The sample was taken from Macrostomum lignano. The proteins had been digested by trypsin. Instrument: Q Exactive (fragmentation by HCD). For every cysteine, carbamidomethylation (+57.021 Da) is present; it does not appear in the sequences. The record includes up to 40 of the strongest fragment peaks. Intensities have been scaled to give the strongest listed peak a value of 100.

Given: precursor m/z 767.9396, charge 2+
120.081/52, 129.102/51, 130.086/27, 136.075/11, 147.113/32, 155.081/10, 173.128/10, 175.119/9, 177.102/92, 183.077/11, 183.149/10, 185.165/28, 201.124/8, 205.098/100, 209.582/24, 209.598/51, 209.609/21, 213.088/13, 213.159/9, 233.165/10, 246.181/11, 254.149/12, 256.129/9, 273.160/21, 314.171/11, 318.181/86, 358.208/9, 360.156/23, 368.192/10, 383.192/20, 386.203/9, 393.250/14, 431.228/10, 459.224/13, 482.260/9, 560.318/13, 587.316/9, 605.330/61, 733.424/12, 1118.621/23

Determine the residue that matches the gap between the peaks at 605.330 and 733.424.
The difference is 128.094, which corresponds to lysine (K), residue mass 128.095.

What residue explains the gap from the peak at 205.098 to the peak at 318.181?
The peaks are 113.083 apart, matching leucine or isoleucine (L/I) with residue mass 113.084.

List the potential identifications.
GFLVGGASLKPDFVK
How sure: 90%

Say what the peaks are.
205.098 b2; 177.102 a2; 318.181 b3; 605.330 y5; 120.081 imm. F; 129.102 y1-H2O; 147.113 y1; 185.165 internal LV-CO; 130.086 y1-NH3; 360.156 internal PDF; 1118.621 y11; 393.250 y3; 459.224 internal PDFV; 213.088 internal PD; 733.424 y6; 246.181 y2; 173.128 internal SL-CO; 213.159 internal LV; 587.316 y5-H2O; 201.124 internal SL

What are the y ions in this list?
y1, y2, y3, y5, y6 and y11.

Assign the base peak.
m/z 205.098 is assigned as b2, that is, the first 2 residues (GF), charge 1+.

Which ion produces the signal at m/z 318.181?
m/z: 318.181 | Ion: b3 | Description: the first 3 residues (GFL), charge 1+